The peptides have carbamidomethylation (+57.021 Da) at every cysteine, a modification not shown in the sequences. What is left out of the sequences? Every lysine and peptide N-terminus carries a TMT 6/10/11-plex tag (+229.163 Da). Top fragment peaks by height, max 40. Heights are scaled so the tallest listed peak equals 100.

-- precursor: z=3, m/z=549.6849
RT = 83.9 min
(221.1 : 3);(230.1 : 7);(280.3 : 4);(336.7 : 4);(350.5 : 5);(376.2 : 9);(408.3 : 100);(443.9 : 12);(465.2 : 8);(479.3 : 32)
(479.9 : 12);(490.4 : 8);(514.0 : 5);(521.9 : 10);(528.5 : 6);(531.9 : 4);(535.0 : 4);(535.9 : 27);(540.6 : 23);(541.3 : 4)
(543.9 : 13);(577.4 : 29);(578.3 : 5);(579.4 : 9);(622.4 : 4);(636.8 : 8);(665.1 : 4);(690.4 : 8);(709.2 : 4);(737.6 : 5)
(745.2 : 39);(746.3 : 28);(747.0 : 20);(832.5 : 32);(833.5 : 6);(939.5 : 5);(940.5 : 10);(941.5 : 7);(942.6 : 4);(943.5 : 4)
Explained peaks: y1 at 376.2, y2 at 490.4, y3 at 577.4, y4 at 690.4, y6 at 832.5, b3(2+) at 408.3, b4(2+) at 443.9, b5(2+) at 479.3, b6(2+) at 535.9, b7(2+) at 579.4, y7-18(2+) at 465.2, y8-18(2+) at 521.9, b5-18 at 939.5, b5-17 at 940.5, p-18(3+) at 543.9, y3 13C at 578.3, y6 13C at 833.5, b5-17 13C at 941.5
Proposed sequence: KIDAAISNK
How sure: confident
Modified residues: only the fixed ones
Formula: C65[13C]12H134N15[15N]3O20
Theoretical neutral mass: 1646.0335 Da
Precursor mass error: -0.4 ppm
Share of listed intensity explained: 62%
Bond coverage: 6 of 8
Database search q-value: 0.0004
Protein: Stromelysin-1 (Mmp3, P28862)
Position in protein: 387-395
Neutral mass: 1646.033 Da
Order not fixed by the main ion series: K1-D3

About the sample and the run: Species of origin: Mus musculus. The study tests whether alternative complement pathway factor B (Cfb) is needed for sub-RPE deposit formation in Efemp1 R345W knock-in mice, a model with features of age-related macular degeneration. Eye proteomes from aged mice of different genotypes were compared by TMT11 multiplexed quantitative proteomics. All runs are fractions of one pooled labelled sample. The sample was digested using trypsin. Instrument = Orbitrap Fusion Lumos; fragmentation = CID. Fragment masses are of low resolution, good to about 0.5 m/z.